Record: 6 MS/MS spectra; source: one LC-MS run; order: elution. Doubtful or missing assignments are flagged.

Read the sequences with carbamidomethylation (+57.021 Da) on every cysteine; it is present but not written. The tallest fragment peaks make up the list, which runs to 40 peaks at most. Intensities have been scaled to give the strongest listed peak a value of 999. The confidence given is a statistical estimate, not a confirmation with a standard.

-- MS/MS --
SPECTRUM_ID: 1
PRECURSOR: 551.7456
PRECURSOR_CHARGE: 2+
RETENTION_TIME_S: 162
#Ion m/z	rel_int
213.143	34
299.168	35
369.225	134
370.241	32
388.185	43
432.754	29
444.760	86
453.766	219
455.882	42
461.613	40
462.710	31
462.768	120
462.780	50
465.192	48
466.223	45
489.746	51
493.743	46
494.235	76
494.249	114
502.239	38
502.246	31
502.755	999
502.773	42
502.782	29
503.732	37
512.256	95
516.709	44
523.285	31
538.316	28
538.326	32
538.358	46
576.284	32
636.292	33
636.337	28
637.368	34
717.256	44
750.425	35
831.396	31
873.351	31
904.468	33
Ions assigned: y3 369.225 | y6 873.351 | y6-H3PO4++ 388.185 | b3-H3PO4 299.168 | b5-H3PO4 636.292 | precursor-H3PO4++ 502.755
Call: TKS(+79.97)RT(+79.97)PPR
Chance of being right: 85%
Modifications: phosphorylation on S3 and phosphorylation on T5
Intensity explained: 42%
Cleavages seen: 2 of 7
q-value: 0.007
Measured neutral mass: 1101.477 Da

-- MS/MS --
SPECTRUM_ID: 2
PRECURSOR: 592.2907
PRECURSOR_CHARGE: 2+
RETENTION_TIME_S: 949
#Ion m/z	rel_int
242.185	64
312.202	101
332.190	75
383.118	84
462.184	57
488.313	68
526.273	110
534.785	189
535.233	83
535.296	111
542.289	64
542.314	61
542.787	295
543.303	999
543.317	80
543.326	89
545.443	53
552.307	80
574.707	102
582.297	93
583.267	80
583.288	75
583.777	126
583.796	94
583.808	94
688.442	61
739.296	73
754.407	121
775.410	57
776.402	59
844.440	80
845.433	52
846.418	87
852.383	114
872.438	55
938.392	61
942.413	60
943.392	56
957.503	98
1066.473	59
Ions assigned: y3 332.190 | y7 775.410 | b2 242.185 | b6 739.296 | b7 852.383 | y5-NH3 542.289 | y9-H3PO4 957.503 | b7-H3PO4 754.407 | precursor-H3PO4++ 543.303 | precursor-H2O++ 583.288 | precursor-NH3++ 583.777
Call: KLS(+79.97)SENLNAK
Chance of being right: 50%
Also possible: KLSS(+79.97)ENLNAK (50%)
Measured neutral mass: 1182.567 Da

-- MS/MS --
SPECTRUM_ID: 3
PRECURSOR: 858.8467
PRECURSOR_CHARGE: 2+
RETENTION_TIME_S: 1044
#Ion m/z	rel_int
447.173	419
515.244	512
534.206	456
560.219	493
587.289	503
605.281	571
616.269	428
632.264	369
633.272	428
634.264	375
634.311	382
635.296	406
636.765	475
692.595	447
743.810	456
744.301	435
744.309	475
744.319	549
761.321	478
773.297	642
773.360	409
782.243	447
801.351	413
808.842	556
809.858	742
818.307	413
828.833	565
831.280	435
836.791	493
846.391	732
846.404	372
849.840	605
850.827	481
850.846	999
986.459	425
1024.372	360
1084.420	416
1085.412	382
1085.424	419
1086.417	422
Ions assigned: y8 846.391 | y10 1084.420 | y14++ 743.810 | b4 447.173 | b5 534.206 | b6 633.272 | y10-H3PO4 986.459 | a6 605.281 | precursor-H3PO4++ 809.858 | precursor-H2O++ 849.840 | y14++ 13C 744.309 | y10 13C 1085.424
Call: TETDSVGT(+79.97)PQSNGGMR
Chance of being right: 90%
Modifications: phosphorylation on T8
Intensity explained: 32%
Cleavages seen: 5 of 15
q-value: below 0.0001
Measured neutral mass: 1715.679 Da

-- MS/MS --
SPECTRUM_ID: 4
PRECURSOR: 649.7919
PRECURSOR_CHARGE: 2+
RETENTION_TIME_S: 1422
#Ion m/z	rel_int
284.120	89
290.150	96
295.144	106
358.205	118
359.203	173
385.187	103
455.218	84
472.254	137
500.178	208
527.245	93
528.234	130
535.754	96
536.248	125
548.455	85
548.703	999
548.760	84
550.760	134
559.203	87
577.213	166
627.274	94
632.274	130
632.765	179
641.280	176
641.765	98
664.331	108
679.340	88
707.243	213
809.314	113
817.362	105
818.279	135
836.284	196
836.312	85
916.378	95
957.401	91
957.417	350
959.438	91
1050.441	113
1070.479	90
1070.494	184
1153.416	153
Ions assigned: y3 358.205 | y4 472.254 | y7 957.401 | y8 1070.494 | y8++ 535.754 | y4-NH3 455.218 | y8-NH3++ 527.245 | b6-H2O 809.314 | precursor-NH3++ 641.280
Call: NNIY(+79.97)ELNPNK
Chance of being right: 90%
Modifications: phosphorylation on Y4
Intensity explained: 18%
Cleavages seen: 4 of 9
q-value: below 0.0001
Measured neutral mass: 1297.569 Da

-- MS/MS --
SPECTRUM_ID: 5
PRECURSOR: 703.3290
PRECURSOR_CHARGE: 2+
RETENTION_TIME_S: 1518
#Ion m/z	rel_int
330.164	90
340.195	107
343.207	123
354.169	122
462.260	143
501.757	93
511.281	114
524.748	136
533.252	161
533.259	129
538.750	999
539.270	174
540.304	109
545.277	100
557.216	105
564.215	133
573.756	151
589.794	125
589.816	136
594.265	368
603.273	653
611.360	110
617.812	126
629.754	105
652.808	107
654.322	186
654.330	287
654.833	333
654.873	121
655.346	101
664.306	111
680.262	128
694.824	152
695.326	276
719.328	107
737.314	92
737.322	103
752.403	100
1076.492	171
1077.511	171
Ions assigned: y4 737.314 | y7 1076.492 | y7++ 538.750 | y8++ 603.273 | y9++ 652.808 | b3 330.164 | b5 540.304 | y8-H2O++ 594.265 | precursor-NH3++ 694.824
Call: TVEPLEYY(+79.97)RR
Chance of being right: 60%
Also possible: TVEPLEY(+79.97)YRR (35%)
Measured neutral mass: 1404.643 Da

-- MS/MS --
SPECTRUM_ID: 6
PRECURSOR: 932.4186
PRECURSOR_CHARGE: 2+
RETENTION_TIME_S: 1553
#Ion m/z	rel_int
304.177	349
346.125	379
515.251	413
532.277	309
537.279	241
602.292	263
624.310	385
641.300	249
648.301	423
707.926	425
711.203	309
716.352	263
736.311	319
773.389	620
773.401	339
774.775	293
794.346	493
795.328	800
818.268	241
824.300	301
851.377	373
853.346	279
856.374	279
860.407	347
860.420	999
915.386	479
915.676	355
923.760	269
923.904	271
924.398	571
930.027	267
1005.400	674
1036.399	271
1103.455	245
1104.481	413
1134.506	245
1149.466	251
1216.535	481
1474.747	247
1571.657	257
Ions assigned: y5 532.277 | y8 773.389 | y9 860.420 | y10 1103.455 | y11 1216.535 | y14++ 794.346 | b5 648.301 | y5-NH3 515.251 | y6-NH3 602.292 | precursor-NH3++ 923.904 | precursor-NH3++ 13C 924.398
Call: YLNEQLY(+79.97)SGPSSAAQR
Chance of being right: 90%
Modifications: phosphorylation on Y7
Intensity explained: 34%
Cleavages seen: 6 of 15
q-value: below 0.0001
Measured neutral mass: 1862.823 Da

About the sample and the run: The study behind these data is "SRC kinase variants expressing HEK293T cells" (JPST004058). Organism: Homo sapiens. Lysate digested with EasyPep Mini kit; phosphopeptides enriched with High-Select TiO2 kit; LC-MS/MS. The peptides come from proteins digested with trypsin.